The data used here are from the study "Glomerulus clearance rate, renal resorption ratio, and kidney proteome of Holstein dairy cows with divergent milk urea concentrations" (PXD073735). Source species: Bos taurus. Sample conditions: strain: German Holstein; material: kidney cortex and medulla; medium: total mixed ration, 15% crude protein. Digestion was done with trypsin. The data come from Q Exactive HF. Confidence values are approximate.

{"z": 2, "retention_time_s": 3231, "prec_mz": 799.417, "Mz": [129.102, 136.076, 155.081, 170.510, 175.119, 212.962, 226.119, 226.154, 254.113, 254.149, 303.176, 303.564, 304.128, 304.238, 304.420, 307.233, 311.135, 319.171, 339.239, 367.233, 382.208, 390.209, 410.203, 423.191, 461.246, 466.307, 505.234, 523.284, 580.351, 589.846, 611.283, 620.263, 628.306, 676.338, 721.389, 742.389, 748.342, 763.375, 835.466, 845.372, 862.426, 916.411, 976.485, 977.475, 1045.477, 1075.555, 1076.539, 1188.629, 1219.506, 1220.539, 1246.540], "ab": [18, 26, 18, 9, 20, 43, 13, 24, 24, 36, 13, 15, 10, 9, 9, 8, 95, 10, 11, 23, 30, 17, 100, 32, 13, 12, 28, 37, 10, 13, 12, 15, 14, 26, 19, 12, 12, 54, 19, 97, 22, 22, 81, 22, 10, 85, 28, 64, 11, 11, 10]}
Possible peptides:
1. (+27.99)-GAPGVIVNVSSQASQR (very likely)
Modifications: formylation on the N-terminus
Chemical formula: C66H112N22O24
Theoretical neutral mass: 1596.8220 Da
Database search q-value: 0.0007
Observed mass: 1596.819 Da
Fragment assignments: 410.203 [b5]; 311.135 [b4]; 1075.555 [y10]; 976.485 [y9]; 1188.629 [y11]; 763.375 [y7]; 523.284 [b6]; 254.149 [internal PGV]; 382.208 [a5]; 676.338 [y6]; 254.113 [b3]; 367.233 [internal PGVI]; 862.426 [y8]; 175.119 [y1]; 835.466 [b9]; 721.389 [y14²⁺]; 155.081 [internal PG]; 390.209 [y3]; 303.176 [y2]; 461.246 [y4]; 226.119 [a3]